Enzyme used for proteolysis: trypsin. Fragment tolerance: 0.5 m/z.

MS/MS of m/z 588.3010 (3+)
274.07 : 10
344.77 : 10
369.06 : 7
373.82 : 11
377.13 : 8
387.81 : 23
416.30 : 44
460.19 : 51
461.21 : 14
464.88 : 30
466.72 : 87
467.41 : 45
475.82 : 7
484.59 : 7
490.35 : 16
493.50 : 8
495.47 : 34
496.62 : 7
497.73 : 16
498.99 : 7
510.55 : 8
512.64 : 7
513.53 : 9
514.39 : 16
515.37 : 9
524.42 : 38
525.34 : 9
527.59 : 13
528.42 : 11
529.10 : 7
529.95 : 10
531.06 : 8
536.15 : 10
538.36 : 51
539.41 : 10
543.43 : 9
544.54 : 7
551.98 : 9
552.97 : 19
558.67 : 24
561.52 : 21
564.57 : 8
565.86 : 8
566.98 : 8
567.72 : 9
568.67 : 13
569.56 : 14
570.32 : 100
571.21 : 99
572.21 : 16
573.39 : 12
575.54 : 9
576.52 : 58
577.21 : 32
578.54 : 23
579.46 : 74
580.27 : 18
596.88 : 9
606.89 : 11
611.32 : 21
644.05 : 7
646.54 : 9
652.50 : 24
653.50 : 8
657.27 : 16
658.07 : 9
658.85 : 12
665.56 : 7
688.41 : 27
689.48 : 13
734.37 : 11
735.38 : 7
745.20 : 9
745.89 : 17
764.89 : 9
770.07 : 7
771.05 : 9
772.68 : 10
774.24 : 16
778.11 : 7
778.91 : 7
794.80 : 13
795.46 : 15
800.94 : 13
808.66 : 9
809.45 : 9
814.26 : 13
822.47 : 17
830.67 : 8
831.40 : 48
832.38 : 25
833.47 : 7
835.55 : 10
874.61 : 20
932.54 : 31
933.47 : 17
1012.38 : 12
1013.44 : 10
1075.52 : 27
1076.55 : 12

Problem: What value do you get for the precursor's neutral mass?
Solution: Neutral mass: 1761.881 Da; formula: (m/z − 1.00728) × 3.

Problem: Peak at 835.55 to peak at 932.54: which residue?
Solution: Observed 96.99, residue mass 97.05, matched to proline (P).

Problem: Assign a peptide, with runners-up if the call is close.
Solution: IPSAGANYGPFVEWVR, 99%

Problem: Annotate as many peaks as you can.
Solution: 460.19: y3 +WVR | 688.41: y5 +VE | 835.55: y6 +F | 932.54: y7 +P | 466.72: y7(2+) | 495.47: y8(2+) +G | 576.52: y9(2+) +Y | 611.32: b7 | 387.81: b8(2+) +Y | 831.40: b9 +G | 416.30: b9(2+) | 464.88: b10(2+) +P | 1075.52: b11 +F | 538.36: b11(2+) | 652.50: b13(2+) +VE | 794.80: b15(2+) +WV | 461.21: y3+i | 689.48: y5+i | 832.38: b9+i | 933.47: y7+i | 1076.55: b11+i

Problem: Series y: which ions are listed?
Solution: y3, y5, y6, y7, y8 and y9.